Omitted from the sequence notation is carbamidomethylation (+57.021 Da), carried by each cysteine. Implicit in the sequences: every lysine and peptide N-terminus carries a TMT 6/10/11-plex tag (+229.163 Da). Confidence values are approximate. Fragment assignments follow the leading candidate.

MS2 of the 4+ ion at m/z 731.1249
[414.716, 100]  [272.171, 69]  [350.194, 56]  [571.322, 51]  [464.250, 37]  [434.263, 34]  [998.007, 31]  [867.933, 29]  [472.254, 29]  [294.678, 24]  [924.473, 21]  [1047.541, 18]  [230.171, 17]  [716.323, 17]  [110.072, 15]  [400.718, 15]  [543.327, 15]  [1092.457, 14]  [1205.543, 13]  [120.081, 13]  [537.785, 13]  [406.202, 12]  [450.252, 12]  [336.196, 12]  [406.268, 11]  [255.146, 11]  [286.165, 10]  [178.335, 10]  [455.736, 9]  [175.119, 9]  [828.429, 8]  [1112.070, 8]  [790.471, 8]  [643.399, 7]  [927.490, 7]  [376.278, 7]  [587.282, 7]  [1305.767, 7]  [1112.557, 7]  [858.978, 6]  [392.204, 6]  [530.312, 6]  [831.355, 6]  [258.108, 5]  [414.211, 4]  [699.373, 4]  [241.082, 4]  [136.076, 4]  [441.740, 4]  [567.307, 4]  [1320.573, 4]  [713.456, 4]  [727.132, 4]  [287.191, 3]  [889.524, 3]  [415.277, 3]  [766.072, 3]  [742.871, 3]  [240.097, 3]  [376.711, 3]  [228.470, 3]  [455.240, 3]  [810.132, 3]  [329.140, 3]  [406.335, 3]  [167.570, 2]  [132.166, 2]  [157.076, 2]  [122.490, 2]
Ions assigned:
175.12: y1
272.17: y2
472.25: y4
587.28: y5
716.32: y6
831.36: y7
1092.46: y10
1205.54: y11
1320.57: y12
867.93: y14 2+
924.47: y15 2+
998.01: y16 2+
1047.54: y17 2+
1112.07: y18 2+
287.19: b1
434.26: b2
571.32: b3
286.17: b3 2+
699.37: b4
350.19: b4 2+
828.43: b5
414.72: b5 2+
927.49: b6
464.25: b6 2+
537.79: b7 2+
858.98: b11 2+
255.15: y2-NH3
406.20: b5-NH3 2+
455.24: b6-H2O 2+
455.74: b6-NH3 2+
406.27: a2
543.33: a3
240.10: int QE-H2O
258.11: int QE
530.31: int GKD
643.40: int LGKD
110.07: Imm-H
120.08: Imm-F
230.17: whole tag
Interpretation: GFHQEVFLGKDLGGFDEDAEPR (confidence 0.99)
Chemical formula: C126[13C]8H199N31[15N]2O40
Calculated monoisotopic mass: 2920.4761 Da
Mass error: -1.9 ppm
Protein: 45 kDa calcium-binding protein (SDF4, Q9BRK5)
Residues: 76-97
Order not fixed by the main ion series: G9-K10, G13-F15, A19-E20

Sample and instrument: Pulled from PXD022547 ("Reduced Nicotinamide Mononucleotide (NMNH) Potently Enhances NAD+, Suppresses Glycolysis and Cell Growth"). Species of origin: Homo sapiens. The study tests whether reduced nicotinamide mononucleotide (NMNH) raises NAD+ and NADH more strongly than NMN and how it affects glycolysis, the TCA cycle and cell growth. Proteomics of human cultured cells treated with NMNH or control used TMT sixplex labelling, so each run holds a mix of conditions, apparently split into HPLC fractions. Recorded for this sample: material: cultured cells. The proteins underwent trypsin digestion. Instrument: Orbitrap Fusion Lumos (fragmentation by HCD).